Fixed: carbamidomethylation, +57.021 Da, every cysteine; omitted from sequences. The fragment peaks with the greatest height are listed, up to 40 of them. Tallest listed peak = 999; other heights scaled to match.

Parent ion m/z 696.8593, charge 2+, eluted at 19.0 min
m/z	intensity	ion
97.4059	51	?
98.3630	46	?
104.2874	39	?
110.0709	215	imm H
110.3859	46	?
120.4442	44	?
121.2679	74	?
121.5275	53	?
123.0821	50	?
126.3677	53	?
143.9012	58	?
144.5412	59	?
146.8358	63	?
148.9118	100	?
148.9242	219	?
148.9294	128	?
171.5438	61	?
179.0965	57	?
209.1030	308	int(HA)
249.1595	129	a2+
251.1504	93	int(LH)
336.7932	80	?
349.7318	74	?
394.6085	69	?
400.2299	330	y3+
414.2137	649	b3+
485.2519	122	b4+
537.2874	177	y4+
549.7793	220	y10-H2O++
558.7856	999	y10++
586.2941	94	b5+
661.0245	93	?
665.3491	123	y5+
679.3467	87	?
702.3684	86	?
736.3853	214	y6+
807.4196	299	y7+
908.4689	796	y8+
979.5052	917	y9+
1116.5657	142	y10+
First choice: YLHATAAQHPQR
Reliability: 99%
Modified residues: none | Error: -1.3 ppm | Matched intensity: 78% | Cleavages seen: 8 of 11 | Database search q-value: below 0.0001 | Observed mass: 1391.704 Da | Residues the ladder does not order: Y1-L2, P10-R12

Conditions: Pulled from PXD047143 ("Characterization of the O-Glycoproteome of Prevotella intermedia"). Sample origin: Prevotella intermedia ATCC 25611 = DSM 20706. Digested with trypsin. Instrument of acquisition: Orbitrap Fusion Lumos.